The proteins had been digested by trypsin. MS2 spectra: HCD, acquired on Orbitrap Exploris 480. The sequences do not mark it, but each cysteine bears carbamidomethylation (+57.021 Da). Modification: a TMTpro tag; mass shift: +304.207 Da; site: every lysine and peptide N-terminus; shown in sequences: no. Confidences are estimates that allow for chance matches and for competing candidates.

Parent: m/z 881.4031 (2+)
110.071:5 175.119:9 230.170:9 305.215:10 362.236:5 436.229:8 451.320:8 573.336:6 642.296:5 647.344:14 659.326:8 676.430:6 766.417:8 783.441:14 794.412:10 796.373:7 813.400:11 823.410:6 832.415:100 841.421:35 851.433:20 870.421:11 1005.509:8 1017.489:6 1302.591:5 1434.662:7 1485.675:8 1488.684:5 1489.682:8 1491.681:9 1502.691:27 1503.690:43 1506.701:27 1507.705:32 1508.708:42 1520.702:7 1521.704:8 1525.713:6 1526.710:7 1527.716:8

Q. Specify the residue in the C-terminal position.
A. Arginine (R).

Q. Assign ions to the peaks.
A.
m/z 175.12: y1 +R
m/z 436.23: y3 +NF
m/z 362.24: b1 +G
m/z 647.34: b5
m/z 794.41: b6 +F
m/z 851.43: b7 +G
m/z 1005.51: b9 +PG
m/z 659.33: y6-H3PO4
m/z 813.40: y8-H3PO4
m/z 870.42: y9-H3PO4
m/z 1017.49: y10-H3PO4
m/z 1302.59: y14-H3PO4
m/z 766.42: a6
m/z 832.42: parent-H3PO4^2
m/z 305.22: cleaved tag

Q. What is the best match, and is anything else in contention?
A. GGGGNFGPGPGS[Phospho]NFR
Probability: 99%
Not ruled out: none

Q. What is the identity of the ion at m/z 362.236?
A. The ion b1 accounts for m/z 362.236: the first residue (G), charge 1+.

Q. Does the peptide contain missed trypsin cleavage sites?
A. No, none.

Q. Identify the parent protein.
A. Heterogeneous nuclear ribonucleoproteins A2/B1 (HNRNPA2B1, P22626), residues 214 to 228.

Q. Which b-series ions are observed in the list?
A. b1, b5, b6, b7 and b9.